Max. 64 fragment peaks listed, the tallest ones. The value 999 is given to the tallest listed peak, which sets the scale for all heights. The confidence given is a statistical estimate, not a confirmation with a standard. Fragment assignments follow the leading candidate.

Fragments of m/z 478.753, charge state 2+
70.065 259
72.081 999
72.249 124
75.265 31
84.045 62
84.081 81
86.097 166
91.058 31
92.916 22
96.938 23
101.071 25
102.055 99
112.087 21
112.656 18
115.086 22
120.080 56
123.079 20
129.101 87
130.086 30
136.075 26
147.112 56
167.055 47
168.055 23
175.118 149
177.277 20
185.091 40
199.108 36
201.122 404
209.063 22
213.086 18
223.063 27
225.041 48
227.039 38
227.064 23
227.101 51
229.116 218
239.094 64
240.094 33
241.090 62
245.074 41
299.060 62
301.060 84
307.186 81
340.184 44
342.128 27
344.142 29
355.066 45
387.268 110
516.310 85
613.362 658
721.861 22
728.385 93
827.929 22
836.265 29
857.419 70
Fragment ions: 70.065 [immonium P], 72.081 [immonium V], 84.045 [immonium E-H2O], 86.097 [immonium L/I], 102.055 [immonium E], 112.087 [immonium R-NH3], 175.118 [y1+], 185.091 [int(DP-CO)], 199.108 [int(PE-CO)], 201.122 [a2+], 213.086 [int(DP)], 227.064 [int(ED-H2O)], 227.101 [int(PE)], 229.116 [b2+], 245.074 [int(ED)], 307.186 [y5++], 340.184 [int(PEL)], 342.128 [int(EDP)], 344.142 [b3+], 387.268 [y3+], 516.310 [y4+], 613.362 [y5+], 728.385 [y6+]
Sequence: VEDPELVR, very high
Mods: none | Chemical formula: C41H69N11O15 | Calculated mass: 955.4975 Da | Matched intensity: 73% | Backbone bonds with an ion: 5 of 7 | Protein match: ATP-dependent zinc metalloprotease FtsH (ftsH, A0A0K2GHB2) | Residues: 80-87 | Taxon: Nitrospira moscoviensis | Precursor neutral mass: 955.491 Da

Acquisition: The sample originates from Nitrospira moscoviensis. Experimental condition: run type: fraction series; strain: M-1; genome: NZ_CP011801.1; material: cells; medium: NOB mineral salts medium with nitrite; setting: membrane bioreactor, steady state; extract: soluble protein fraction, high pH reversed-phase fractionated; fraction: high pH fraction 1. The digesting enzyme was trypsin. MS/MS acquired on Q Exactive.